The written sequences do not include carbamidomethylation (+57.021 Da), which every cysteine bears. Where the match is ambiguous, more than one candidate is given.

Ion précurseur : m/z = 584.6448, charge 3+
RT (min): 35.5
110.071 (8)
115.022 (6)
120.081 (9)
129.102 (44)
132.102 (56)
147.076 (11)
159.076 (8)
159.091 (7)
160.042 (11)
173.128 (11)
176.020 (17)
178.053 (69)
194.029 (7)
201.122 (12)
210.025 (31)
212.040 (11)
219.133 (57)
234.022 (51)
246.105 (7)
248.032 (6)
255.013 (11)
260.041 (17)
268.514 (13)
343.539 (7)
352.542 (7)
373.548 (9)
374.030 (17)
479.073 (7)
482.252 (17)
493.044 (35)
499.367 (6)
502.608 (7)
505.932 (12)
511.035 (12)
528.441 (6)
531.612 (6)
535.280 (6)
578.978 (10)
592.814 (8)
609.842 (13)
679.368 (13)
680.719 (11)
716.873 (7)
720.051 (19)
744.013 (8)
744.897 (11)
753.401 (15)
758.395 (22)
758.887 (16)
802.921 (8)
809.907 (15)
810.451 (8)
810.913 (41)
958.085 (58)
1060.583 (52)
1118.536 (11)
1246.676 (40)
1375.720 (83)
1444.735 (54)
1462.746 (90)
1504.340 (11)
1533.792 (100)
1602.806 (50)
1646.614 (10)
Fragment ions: 132.102: y1 +L | 219.133: y2 +S | 810.451: b7 | 1246.676: b10 +IHW | 1375.720: b11 +E | 1462.746: b12 +S | 1533.792: b13 +A | 810.913: b14++ +S | 201.122: y2-H2O | 716.873: y12-NH3++ | 1444.735: b12-H2O | 758.395: b13-H2O++ | 758.887: b13-NH3++ | 1602.806: b14-H2O | 147.076: a2 | 159.076: int(SA) | 110.071: immonium H | 159.091: immonium W
First choice: SSKITHRIHWESASL
Reliability: 99%
Other contenders: none close
Molecular formula: C77H122N24O23; Calculated mass: 1750.9115 Da; Share of listed intensity explained: 47%; Bond coverage: 6 of 14; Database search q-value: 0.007; Source protein: Complement C3 (C3, P01024); Residues: 1304-1318; Organism: Homo sapiens; Observed mass: 1750.913 Da

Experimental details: The sample comes from Homo sapiens. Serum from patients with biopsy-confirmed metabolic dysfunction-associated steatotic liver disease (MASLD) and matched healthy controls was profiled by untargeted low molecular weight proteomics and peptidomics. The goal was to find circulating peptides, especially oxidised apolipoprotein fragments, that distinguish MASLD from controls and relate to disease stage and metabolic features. Sample details: material: serum. The peptides were measured without protease digestion. Note that the instrument was Q Exactive.